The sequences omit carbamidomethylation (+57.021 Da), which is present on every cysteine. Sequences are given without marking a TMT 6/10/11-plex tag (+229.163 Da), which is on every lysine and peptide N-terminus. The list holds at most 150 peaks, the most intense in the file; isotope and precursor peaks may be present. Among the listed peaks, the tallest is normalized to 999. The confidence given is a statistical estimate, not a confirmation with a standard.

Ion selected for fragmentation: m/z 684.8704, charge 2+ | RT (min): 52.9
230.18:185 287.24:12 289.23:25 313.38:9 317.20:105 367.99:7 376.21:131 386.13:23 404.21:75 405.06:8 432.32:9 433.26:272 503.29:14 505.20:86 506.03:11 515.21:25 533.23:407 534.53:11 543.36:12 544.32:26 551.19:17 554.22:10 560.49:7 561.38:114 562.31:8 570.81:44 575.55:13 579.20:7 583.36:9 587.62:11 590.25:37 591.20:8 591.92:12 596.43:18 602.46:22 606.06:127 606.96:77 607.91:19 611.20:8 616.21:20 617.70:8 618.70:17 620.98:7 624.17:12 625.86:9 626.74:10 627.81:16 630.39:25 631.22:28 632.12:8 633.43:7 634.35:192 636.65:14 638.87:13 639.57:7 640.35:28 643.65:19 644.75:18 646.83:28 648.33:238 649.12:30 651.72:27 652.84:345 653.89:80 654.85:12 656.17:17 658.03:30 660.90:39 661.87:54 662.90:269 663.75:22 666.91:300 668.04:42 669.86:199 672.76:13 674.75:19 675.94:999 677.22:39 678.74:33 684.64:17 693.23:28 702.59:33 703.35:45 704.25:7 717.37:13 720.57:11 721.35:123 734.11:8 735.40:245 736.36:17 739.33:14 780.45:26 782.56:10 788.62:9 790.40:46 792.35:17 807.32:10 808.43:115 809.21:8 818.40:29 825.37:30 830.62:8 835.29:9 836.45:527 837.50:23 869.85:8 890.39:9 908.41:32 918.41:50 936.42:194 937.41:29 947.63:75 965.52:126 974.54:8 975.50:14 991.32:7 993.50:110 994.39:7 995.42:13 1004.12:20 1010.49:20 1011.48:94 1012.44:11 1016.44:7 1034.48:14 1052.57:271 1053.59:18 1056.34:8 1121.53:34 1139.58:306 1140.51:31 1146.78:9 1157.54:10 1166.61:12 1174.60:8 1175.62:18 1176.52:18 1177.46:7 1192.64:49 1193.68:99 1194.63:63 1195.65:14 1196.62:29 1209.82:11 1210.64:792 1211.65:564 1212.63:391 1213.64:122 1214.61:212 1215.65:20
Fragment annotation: 433.26 = y2 | 561.38 = y3 | 648.33 = y4 | 735.40 = y5 | 836.45 = y6 | 965.52 = y7 | 1052.57 = y8 | 317.20 = b1 | 404.21 = b2 | 533.23 = b3 | 634.35 = b4 | 721.35 = b5 | 808.43 = b6 | 936.42 = b7 | 993.50 = b8 | 544.32 = y3-NH3 | 630.39 = y4-H2O | 818.40 = y6-H2O | 386.13 = b2-H2O | 515.21 = b3-H2O | 703.35 = b5-H2O | 790.40 = b6-H2O | 918.41 = b7-H2O | 289.23 = a1 | 505.20 = a3 | 908.41 = a7 | 376.21 = y1 or a2 | 675.94 = precursor-H2O(2+) | 405.06 = b2 13C | 562.31 = y3 13C | 704.25 = b5-H2O 13C | 736.36 = y5 13C | 837.50 = y6 13C | 937.41 = b7 13C | 994.39 = b8 13C | 1053.59 = y8 13C
Candidate sequences:
1) SSETSSQGK (almost certain)
Modified residues: only the fixed ones; Intensity explained: 45%; Bond coverage: 8 of 8; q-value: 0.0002; Neutral mass: 1367.726 Da

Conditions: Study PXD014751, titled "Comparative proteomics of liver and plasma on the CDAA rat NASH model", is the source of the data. The origin of the sample is Rattus norvegicus. Recorded for this sample: strain: Han Wistar (RjHan:WI); time: 12 weeks on diet; diet: CDAA and CSAA animals mixed in one TMT plex. Proteolysis was carried out with trypsin. Mass spectrometer: Orbitrap Fusion Lumos. Fragmentation method: CID. The fragment scans are low resolution (about ±0.5 m/z).